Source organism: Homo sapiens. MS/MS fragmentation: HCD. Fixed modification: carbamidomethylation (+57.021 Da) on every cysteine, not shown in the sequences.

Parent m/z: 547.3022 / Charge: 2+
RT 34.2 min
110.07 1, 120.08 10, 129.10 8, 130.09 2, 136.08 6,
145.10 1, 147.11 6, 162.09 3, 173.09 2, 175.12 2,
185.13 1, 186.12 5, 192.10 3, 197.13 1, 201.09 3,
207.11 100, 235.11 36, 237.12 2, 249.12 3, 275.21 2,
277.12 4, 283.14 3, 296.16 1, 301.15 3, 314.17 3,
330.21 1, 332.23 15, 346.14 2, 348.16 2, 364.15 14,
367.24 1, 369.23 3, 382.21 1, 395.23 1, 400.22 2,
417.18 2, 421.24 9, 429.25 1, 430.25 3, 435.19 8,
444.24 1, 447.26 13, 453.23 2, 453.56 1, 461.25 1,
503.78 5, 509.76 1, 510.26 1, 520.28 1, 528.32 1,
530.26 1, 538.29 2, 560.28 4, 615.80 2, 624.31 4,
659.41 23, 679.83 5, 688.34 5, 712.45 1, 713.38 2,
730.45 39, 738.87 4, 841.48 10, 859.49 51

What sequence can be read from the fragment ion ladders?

The neutral mass is 1092.590 Da for the 2+ precursor at m/z 547.3022.

y ladder from the C-terminus, baseline water + proton = 19.018:
y1 147.11: +128.09 = K
y2 275.21: +128.10 = K
y3 332.23: +57.02 = G
y4 447.26: +115.03 = D
y6 659.41: +212.15 = perhaps L/I + V (order unknown)
y7 730.45: +71.04 = A
y8 859.49: +129.04 = E
From the last y ion to the whole peptide (MH+): 234.11 = perhaps A + Y, or F + S, or H + P (order unknown)

b ions read from the N-terminal end; the starting point is a proton (1.007):
b2 235.11: +234.10 = perhaps A + Y, or F + S, or H + P (order unknown)
b3 364.15: +129.04 = E
b4 435.19: +71.04 = A

Putting the steps together: <234.10>EA<212.15>DGKK. This is not a full sequence.

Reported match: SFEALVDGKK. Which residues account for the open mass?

SF weighs 234.100, for the gap of 234.10.
LV weighs 212.152, for the gap of 212.15.
The whole peptide comes to 1092.582 Da, against 1092.590 measured.

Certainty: very strong, 99%
Assignments:
120.08: imm. F
129.10: y1-H2O
130.09: y1-NH3
147.11: y1
173.09: internal EA-CO
185.13: internal AL
186.12: internal GK
201.09: internal EA
207.11: a2
235.11: b2
249.12: internal FE-CO
275.21: y2
277.12: internal FE
296.16: internal EAL-H2O
301.15: internal DGK
314.17: internal EAL
330.21: y6++
332.23: y3
346.14: b3-H2O
348.16: internal FEA
364.15: b3
400.22: internal VDGK
417.18: b4-H2O
421.24: y8-H2O++
429.25: y4-H2O
430.25: y8++
435.19: b4
447.26: y4
503.78: y9++
528.32: y5-H2O
530.26: b5-H2O
538.29: prec-H2O++
659.41: y6
730.45: y7
841.48: y8-H2O
859.49: y8